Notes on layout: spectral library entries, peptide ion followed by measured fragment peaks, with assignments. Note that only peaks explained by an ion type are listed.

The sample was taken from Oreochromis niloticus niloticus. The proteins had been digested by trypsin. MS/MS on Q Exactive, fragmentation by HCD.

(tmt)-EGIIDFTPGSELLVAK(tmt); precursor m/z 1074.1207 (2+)
230.1698|1.000 intact tag
757.4290|0.747 b5
447.3126|0.542 y2
376.2755|0.504 y1
529.3178|0.492 b3
1142.6976|0.414 y9
1005.5447|0.335 b7
416.2340|0.324 b2
904.4955|0.294 b6
501.3233|0.247 a3
546.3806|0.247 y3
359.2124|0.241 b1
642.4026|0.214 b4
659.4655|0.098 y4
484.2395|0.098 internal PGSEL
977.5480|0.096 a7
120.0809|0.088 Imm-F
371.1558|0.086 internal PGSE
331.2171|0.082 a1
876.4999|0.067 a6
772.5486|0.065 y5
987.5347|0.065 b7-H2O
597.3232|0.060 internal PGSELL
1618.9113|0.058 y13
430.2849|0.035 y2-NH3
1375.6932|0.034 b11
Posterior probability: 99%

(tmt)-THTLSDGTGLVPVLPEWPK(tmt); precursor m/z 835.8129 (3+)
473.3299|1.000 y2
550.2839|0.649 b9²⁺
885.5062|0.603 y5
197.1291|0.529 internal VP
541.2788|0.514 b9-H2O²⁺
376.2766|0.309 y1
230.1707|0.306 intact tag
169.1341|0.282 internal VP-CO
659.4099|0.238 y3
227.1031|0.231 internal PE
1311.7125|0.220 b11
512.7682|0.191 b8-H2O²⁺
1099.5610|0.176 b9
1212.6421|0.172 b10
606.8267|0.172 b10²⁺
1194.7209|0.162 y8
199.1082|0.133 internal PE-CO
159.0921|0.131 Imm-W
310.2130|0.124 internal LVP
521.7732|0.107 b8²⁺
471.2493|0.100 b7²⁺
682.4091|0.100 b4
442.7399|0.099 b6²⁺
413.1830|0.095 internal PEW
569.3264|0.088 b3
884.4653|0.086 b6
110.0716|0.084 Imm-H
443.2607|0.082 y5²⁺
788.4537|0.076 y4
468.2780|0.075 b2
1184.6429|0.065 a10
656.3596|0.064 b11²⁺
285.1664|0.063 b3²⁺
998.5850|0.058 y6
171.1134|0.056 internal GL
385.2247|0.052 b5²⁺
Posterior probability: 99%

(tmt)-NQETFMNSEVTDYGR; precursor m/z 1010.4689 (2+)
395.2043|1.000 y3
230.1704|0.632 intact tag
175.1192|0.395 y1
1001.9546|0.349 parent-NH3²⁺
344.2136|0.294 b1
601.3159|0.227 b3
702.3622|0.216 b4
136.0761|0.215 Imm-Y
1310.5813|0.113 b9
849.4315|0.108 b5
1001.4578|0.101 parent-H2O²⁺
472.2724|0.094 b2
1171.4960|0.089 y10
980.4745|0.084 b6
101.0716|0.081 Imm-Q
821.4391|0.069 a5
378.1778|0.061 y3-NH3
573.3191|0.057 a3
102.0556|0.055 Imm-E
Posterior probability: 99%

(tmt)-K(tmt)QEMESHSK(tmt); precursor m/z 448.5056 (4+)
110.0715|1.000 Imm-H
230.1698|0.374 intact tag
463.3075|0.277 y2
376.2754|0.155 y1
552.8097|0.142 b5²⁺
422.7678|0.130 b3²⁺
596.3257|0.104 b6²⁺
488.2883|0.075 b4²⁺
444.0032|0.049 parent-H2O⁴⁺
587.3206|0.044 b6-H2O²⁺
225.0979|0.042 internal SH
102.0552|0.041 Imm-E
101.0712|0.028 Imm-Q
291.6812|0.026 y3-H2O²⁺
104.0531|0.026 Imm-M
444.2565|0.024 parent-H2O⁴⁺ 13C
197.1030|0.023 internal SH-CO
358.2477|0.023 b2²⁺
300.6862|0.021 y3²⁺
294.2177|0.020 b1²⁺
687.3982|0.019 y4
344.2015|0.018 y4²⁺
600.3657|0.017 y3
445.2987|0.016 y2-H2O
Posterior probability: 99%

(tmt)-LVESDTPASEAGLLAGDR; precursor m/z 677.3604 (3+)
773.4269|1.000 b5
230.1705|0.850 intact tag
874.4743|0.816 b6
175.1194|0.768 y1
701.3947|0.622 y7
772.4320|0.487 y8
343.2549|0.456 b1
169.0975|0.389 internal PA
418.2055|0.378 y4
988.5068|0.371 y10
141.1025|0.363 internal PA-CO
238.1191|0.321 internal PAS-H2O
531.2899|0.312 y5
571.3677|0.257 b3
442.3237|0.255 b2
102.0555|0.248 Imm-E
347.1679|0.234 y3
856.4631|0.224 b6-H2O
158.0928|0.213 y1-NH3
256.1295|0.206 internal PAS
1156.5967|0.182 y12
901.4737|0.177 y9
217.0822|0.163 internal ES
315.2599|0.146 a1
644.3740|0.139 y6
1059.5486|0.125 y11
846.4813|0.117 a6
199.0720|0.115 internal ES-H2O
112.0874|0.100 Imm-R-NH3
658.4008|0.097 b4
189.0873|0.091 internal ES-CO
1042.5645|0.079 b8
242.1503|0.073 internal AGL
401.1787|0.071 y4-NH3
Posterior probability: 99%